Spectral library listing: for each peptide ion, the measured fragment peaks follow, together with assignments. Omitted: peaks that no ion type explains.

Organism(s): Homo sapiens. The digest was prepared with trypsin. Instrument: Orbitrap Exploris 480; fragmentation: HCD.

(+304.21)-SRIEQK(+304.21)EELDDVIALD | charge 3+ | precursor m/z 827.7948
247.129 ; intensité 180 (y2)
305.214 ; intensité 40 (cleaved tag)
395.740 ; intensité 33 (b4^2)
740.443 ; intensité 36 (b7^2)
790.474 ; intensité 46 (b4)
804.963 ; intensité 80 (b8^2)
861.503 ; intensité 41 (b9^2)
919.018 ; intensité 127 (b10^2)
967.525 ; intensité 42 (y14^2)
968.022 ; intensité 119 (b11-NH3^2)
976.532 ; intensité 999 (b11^2)
1026.066 ; intensité 247 (b12^2)
1082.607 ; intensité 48 (b13^2)
Match probability: 0.99